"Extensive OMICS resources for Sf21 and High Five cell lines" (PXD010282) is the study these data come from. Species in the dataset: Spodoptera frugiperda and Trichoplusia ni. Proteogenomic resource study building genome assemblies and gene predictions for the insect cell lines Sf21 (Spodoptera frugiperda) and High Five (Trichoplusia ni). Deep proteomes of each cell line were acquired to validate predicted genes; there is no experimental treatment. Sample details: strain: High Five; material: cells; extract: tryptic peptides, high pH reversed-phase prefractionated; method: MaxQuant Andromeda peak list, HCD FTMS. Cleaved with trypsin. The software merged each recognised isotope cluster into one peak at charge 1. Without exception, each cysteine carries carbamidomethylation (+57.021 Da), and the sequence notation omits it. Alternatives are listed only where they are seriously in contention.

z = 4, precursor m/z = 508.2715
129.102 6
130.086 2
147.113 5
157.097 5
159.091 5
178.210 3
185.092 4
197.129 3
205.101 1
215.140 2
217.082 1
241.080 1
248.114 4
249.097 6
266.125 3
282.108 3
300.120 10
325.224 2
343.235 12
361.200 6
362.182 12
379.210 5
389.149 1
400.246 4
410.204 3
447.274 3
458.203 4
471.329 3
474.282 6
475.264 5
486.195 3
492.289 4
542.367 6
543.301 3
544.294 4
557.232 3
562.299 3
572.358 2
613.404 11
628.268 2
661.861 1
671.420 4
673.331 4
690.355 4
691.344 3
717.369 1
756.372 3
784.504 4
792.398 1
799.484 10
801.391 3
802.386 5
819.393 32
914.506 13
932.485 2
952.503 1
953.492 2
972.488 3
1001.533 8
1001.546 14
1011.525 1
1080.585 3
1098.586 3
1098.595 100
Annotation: 129.102 y1-H2O, 130.086 y1-NH3, 147.113 y1, 157.097 PS-CO internal, 159.091 imm(W), 185.092 PS internal, 197.129 PV internal, 217.082 SE internal, 241.080 EE[Dehydrated] internal, 248.114 b2-H2O, 249.097 b2-NH3, 266.125 b2, 282.108 PSD-H2O internal, 300.120 PSD internal, 325.224 y3-H2O, 343.235 y3, 361.200 b3-H2O, 362.182 b3-NH3, 379.210 b3, 400.246 y7++, 410.204 b7++, 471.329 y4, 474.282 b4-H2O, 475.264 b4-NH3, 486.195 PSDW internal, 492.289 b4, 542.367 y5, 562.299 b5-NH3, 613.404 y6, 661.861 y12++, 690.355 b6-H2O, 691.344 b6-NH3, 717.369 y13-H2O++, 799.484 y7, 801.391 b7-H2O, 819.393 b7, 914.506 y8, 932.485 b8, 1001.546 y9, 1011.525 b9-H2O, 1080.585 y10-H2O, 1098.595 y10
Likeliest peptide: QHLLSEE[Dehydrated]LPSDWAAKPVK, favoured / QHLLS[Dehydrated]EELPSDWAAKPVK, outside chance / QHLLSE[Dehydrated]ELPSDWAAKPVK, outside chance
The peaks do not settle the modification site.
From protein: Protein disulfide-isomerase (LOC113501048, A0A7E5WAY7) | Protein positions: 351-368 | Taxon: Trichoplusia ni | Observed mass: 2029.057 Da